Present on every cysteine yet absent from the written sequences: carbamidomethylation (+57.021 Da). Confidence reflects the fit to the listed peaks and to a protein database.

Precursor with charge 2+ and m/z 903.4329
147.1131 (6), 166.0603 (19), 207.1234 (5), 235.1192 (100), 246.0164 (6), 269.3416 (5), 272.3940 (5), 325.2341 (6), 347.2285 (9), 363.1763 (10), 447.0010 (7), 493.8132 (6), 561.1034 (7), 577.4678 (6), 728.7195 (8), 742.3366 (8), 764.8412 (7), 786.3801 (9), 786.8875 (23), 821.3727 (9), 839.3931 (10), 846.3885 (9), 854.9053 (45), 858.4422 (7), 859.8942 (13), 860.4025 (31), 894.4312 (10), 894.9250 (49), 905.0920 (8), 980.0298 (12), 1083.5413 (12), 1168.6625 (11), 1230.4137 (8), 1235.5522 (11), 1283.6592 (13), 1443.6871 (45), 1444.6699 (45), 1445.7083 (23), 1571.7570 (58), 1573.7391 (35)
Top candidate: PHQCSICWRSFSLK
Conf.: very high, 99%
Mods: only the fixed ones
Intensity explained: 54%
Bond coverage: 7 of 13
Protein: Zinc finger and BTB domain-containing protein 20 (ZBTB20, Q9HC78)
Species: Homo sapiens
Measured neutral mass: 1804.851 Da
Residues the ladder does not order: S5-I6, C7-F11, S12-L13
Fragment annotation:
147.1131 6 y1
166.0603 19 unassigned
207.1234 5 a2
235.1192 100 b2
246.0164 6 unassigned
269.3416 5 unassigned
272.3940 5 unassigned
325.2341 6 unassigned
347.2285 9 y3
363.1763 10 b3
447.0010 7 unassigned
493.8132 6 unassigned
561.1034 7 unassigned
577.4678 6 unassigned
728.7195 8 unassigned
742.3366 8 unassigned
764.8412 7 unassigned
786.3801 9 y12++
786.8875 23 unassigned
821.3727 9 b13-H2O++
839.3931 10 unassigned
846.3885 9 y13-NH3++
854.9053 45 y13++
858.4422 7 unassigned
859.8942 13 unassigned
860.4025 31 unassigned
894.4312 10 precursor-H2O++
894.9250 49 precursor-NH3++
905.0920 8 unassigned
980.0298 12 unassigned
1083.5413 12 y8
1168.6625 11 unassigned
1230.4137 8 unassigned
1235.5522 11 unassigned
1283.6592 13 y10
1443.6871 45 y11
1444.6699 45 unassigned
1445.7083 23 unassigned
1571.7570 58 y12
1573.7391 35 unassigned

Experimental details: Biological source: Homo sapiens. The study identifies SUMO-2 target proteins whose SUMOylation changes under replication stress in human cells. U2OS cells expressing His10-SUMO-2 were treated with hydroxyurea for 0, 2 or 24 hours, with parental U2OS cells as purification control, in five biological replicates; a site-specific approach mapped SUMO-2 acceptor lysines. Experimental condition: strain: U2OS; treatment: untreated; time: 0 h; extract: His10-SUMO-2 conjugate purification (denaturing). Proteolysis: trypsin. Fragmented using HCD.